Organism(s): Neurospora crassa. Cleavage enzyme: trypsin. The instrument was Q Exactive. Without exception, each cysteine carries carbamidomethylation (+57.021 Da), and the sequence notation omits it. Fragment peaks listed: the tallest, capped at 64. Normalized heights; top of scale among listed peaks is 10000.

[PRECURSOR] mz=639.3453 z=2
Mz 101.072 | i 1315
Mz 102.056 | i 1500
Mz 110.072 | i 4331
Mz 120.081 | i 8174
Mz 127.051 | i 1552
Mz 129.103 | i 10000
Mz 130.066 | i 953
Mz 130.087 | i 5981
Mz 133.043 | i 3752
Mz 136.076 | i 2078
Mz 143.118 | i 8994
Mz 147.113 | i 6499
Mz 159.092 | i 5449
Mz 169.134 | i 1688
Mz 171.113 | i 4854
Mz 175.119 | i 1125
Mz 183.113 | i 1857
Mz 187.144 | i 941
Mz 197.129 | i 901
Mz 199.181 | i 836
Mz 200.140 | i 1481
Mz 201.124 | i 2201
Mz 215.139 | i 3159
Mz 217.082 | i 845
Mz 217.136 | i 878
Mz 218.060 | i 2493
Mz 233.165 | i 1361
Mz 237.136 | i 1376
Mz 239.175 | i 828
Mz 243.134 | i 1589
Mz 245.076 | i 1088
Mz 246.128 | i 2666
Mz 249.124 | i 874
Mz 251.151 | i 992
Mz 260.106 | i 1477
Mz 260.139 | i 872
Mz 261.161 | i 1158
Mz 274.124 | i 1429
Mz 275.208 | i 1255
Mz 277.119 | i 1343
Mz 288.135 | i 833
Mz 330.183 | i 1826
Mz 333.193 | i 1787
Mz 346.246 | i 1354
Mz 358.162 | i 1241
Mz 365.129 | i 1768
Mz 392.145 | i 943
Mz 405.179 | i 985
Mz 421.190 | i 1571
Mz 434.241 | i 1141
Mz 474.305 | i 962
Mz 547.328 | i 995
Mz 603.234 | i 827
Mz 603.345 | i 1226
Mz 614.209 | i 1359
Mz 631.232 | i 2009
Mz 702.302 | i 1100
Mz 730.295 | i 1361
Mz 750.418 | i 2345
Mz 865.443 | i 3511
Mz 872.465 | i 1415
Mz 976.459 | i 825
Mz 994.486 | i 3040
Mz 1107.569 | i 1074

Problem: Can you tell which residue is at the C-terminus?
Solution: Lysine [K].

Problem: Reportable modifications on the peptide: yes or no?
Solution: No, none.

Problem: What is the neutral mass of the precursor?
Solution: 1276.676 Da = 2 × (m/z − 1.00728).

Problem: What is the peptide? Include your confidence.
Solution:
#1 GLLEDFEQAKK 90%

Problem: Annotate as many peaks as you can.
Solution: 147.113 (y(1)), 275.208 (y(2)), 346.246 (y(3)), 474.305 (y(4)), 603.345 (y(5)), 750.418 (y(6)), 865.443 (y(7)), 994.486 (y(8)), 1107.569 (y(9)), 171.113 (b(2)), 129.103 (y(1)-H2O), 130.087 (y(1)-NH3), 143.118 (a(2)), 358.162 (int(LED)), 392.145 (int(EDF)), 405.179 (int(FEQ)), 101.072 (immonium Q), 102.056 (immonium E), 120.081 (immonium F)

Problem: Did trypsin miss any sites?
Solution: 1 missed, following K10.